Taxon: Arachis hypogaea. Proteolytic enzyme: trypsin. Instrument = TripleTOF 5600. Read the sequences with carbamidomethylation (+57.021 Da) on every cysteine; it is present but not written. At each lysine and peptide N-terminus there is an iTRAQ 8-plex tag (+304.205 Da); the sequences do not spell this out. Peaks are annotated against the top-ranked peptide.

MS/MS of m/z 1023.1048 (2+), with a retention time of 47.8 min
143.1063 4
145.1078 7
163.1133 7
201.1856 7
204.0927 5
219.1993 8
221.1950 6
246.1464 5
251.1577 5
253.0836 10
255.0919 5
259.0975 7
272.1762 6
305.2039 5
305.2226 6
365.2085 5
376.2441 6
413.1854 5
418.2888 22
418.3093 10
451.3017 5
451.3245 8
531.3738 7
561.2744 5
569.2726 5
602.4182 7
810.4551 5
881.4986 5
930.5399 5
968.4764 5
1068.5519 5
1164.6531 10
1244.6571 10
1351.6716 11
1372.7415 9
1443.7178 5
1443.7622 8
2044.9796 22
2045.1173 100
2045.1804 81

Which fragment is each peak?
272.1762 = y2; 418.2888 = b1; 531.3738 = b2; 602.4182 = b3; 930.5399 = b6; 1164.6531 = b8; 1244.6571 = y12; 1372.7415 = y13; 1443.7622 = y14

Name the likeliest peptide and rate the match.
LLAAQEYAASAGLPIPR - very high, 99%

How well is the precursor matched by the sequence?
Theory gives m/z 1023.0885; the error is then +16.0 ppm.